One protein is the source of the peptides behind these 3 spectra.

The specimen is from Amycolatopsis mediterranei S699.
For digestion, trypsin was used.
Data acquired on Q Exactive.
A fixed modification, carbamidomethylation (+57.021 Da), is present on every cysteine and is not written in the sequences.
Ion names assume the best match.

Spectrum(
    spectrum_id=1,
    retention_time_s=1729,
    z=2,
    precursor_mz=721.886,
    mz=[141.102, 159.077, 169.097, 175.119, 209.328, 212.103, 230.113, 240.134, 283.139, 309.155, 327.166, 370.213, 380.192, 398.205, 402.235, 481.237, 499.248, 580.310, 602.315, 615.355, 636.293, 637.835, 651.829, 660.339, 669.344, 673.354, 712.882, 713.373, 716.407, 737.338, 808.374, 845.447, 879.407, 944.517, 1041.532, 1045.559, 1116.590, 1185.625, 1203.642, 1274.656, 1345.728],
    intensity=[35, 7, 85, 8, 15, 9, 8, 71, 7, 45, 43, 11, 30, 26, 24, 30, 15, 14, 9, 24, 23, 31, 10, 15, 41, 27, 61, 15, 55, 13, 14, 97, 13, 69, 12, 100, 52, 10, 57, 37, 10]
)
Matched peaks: {"y4": 402.235, "y6 +GR": 615.355, "y7 +T": 716.407, "y8 +E": 845.447, "y9 +V": 944.517, "y10 +T": 1045.559, "y11 +A": 1116.590, "y12 +S": 1203.642, "y12^2": 602.315, "y13 +A": 1274.656, "y13^2": 637.835, "y14 +A": 1345.728, "y14^2": 673.354, "b2 +PA": 169.097, "b3 +A": 240.134, "b4 +S": 327.166, "b5 +A": 398.205, "b6 +T": 499.248, "b11": 1041.532, "y12-18": 1185.625, "b4-18": 309.155, "b5-18": 380.192, "b6-18": 481.237, "b7-18": 580.310, "a2": 141.102, "precursor-18^2": 712.882, "precursor-17^2": 713.373, "int AS": 159.077, "int AAS-18": 212.103, "int AAS": 230.113}
Possible identities:
* PAASATVETGRPTGK 99%

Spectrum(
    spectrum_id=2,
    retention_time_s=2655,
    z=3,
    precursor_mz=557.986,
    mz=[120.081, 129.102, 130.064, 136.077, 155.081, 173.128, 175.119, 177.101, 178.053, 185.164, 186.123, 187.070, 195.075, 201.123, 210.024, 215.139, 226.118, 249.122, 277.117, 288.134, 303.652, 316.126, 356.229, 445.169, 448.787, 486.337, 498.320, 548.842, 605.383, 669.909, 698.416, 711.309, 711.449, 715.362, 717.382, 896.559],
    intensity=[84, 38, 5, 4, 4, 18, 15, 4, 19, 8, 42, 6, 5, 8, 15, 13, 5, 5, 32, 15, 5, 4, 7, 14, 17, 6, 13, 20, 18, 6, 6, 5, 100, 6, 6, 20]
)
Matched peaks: {"y1 +R": 175.119, "y4 +VVL": 486.337, "y6 +PQ": 711.449, "y6^2": 356.229, "y8 +GK": 896.559, "y8^2": 448.787, "y9^2 +V": 498.320, "y10^2 +T": 548.842, "y11^2 +L": 605.383, "y12^2 +E": 669.909, "b2 +EG": 187.070, "b3-18": 316.126, "b4-18": 445.169, "int TV-28": 173.128, "int GK": 186.123, "int TV": 201.123, "int LT": 215.139, "int PQ": 226.118, "int FE-28": 249.122, "int FE": 277.117, "F immonium": 120.081}
Possible identities:
* EGFELTVGKPQVVLR 99%

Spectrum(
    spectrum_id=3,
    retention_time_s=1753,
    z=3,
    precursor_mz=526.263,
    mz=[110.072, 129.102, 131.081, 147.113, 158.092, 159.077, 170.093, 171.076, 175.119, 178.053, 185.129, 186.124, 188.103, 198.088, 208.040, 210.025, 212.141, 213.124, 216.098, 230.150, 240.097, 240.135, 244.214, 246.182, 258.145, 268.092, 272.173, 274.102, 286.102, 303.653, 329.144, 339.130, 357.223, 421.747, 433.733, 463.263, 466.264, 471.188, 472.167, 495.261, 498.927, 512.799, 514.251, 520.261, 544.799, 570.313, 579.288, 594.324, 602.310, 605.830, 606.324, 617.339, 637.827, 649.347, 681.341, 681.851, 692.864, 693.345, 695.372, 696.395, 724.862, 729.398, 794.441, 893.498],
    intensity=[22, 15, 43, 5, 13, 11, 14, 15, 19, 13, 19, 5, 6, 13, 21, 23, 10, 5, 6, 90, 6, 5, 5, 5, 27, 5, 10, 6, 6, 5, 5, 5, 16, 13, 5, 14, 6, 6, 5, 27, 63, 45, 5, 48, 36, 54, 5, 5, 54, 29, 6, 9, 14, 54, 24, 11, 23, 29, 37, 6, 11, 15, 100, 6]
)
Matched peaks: {"y1 +R": 175.119, "y2 +P": 272.173, "y6^2": 357.223, "y7^2 +E": 421.747, "y8^2 +M[Oxidation]": 495.261, "y9^2 +V": 544.799, "y10^2 +D": 602.310, "y11^2 +A": 637.827, "y12^2 +S": 681.341, "y13^2 +S": 724.862, "b2 +QS": 216.098, "y1-17": 158.092, "y8-64^2": 463.263, "y9-64^2": 512.799, "y10-64^2": 570.313, "y11-64^2": 605.830, "y12-64^2": 649.347, "y13-64^2": 692.864, "b2-18": 198.088, "b3-17": 286.102, "b5-18": 471.188, "b5-17": 472.167, "a2": 188.103, "precursor-18^3": 520.261, "int SAD": 274.102}
Possible identities:
* QSSADVM[Oxidation]ETLARPR 99%

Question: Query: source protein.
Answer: Large ribosomal subunit assembly factor BipA (bipA, A0A9R0P5I1).

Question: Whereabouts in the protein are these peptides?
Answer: PAASATVETGRPTGK (2-16), EGFELTVGKPQVVLR (408-422), QSSADVMETLARPR (579-592).

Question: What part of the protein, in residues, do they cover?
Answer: covered=44; length=641 residues; coverage=7%